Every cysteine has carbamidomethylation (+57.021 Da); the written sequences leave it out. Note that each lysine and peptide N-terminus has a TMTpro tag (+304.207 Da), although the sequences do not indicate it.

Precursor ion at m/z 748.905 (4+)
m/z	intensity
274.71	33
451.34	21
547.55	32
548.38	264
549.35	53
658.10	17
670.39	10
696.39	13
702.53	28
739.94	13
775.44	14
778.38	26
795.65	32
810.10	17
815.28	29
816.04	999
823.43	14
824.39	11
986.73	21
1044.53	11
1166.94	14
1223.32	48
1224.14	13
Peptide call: FSMPGFKGEGPEVDMNLPK
Probability correct: 0.99
Modifications: only the fixed ones
Backbone bonds with an ion: 4 of 18
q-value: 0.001
From protein: Neuroblast differentiation-associated protein AHNAK (AHNAK, Q09666)
Residues: 1518-1536
Taxon: Homo sapiens
Measured neutral mass: 2991.591 Da
Matched peaks: 274.71 y2^2 | 451.34 y1 | 548.38 y2 | 549.35 y2 isotope | 670.39 b3 | 986.73 b13^2 | 1223.32 b17^2

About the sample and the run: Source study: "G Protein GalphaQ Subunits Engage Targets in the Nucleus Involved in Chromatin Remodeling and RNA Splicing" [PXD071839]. Material from Homo sapiens was analysed. Recorded for this sample: strain: HEK293A; material: cells; extract: streptavidin pulldown of biotinylated proteins; multiplexed conditions: Galphaq(Q209L)-TurboID, Galphaq(wild type)-TurboID, TurboID-CaaX control. Cleavage enzyme: trypsin. Fragmentation: CID; instrument: Orbitrap Fusion. Low-resolution MS/MS; allow 0.5 m/z on fragment masses.